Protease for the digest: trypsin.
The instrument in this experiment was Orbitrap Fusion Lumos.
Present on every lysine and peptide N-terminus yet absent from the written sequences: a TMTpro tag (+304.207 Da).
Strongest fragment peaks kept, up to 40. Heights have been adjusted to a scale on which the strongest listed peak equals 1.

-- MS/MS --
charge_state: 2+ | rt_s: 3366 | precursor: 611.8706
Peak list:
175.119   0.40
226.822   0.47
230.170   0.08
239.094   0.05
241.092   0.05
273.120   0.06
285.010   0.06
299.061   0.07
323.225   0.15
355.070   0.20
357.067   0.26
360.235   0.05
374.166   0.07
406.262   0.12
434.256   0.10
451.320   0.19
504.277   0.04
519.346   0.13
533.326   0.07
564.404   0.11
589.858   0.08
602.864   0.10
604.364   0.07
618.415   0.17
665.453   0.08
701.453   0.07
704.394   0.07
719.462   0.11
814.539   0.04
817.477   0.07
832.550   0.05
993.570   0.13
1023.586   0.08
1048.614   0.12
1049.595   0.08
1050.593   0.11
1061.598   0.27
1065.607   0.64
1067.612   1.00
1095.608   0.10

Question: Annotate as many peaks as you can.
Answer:
y1 +R	175.119
y4 +ITD	504.277
y6 +VT	704.394
y7 +I	817.477
b1 +T	406.262
b2 +I	519.346
b3 +V	618.415
b4 +T	719.462
b5 +I	832.550
b7 +TD	1048.614
y2-NH3	273.120
y3-NH3	374.166
b4-H2O	701.453
b5-H2O	814.539
parent-H2O++	602.864

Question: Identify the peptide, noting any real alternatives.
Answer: TIVTITDR
How sure: 99%

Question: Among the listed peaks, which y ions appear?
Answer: y1, y4, y6 and y7.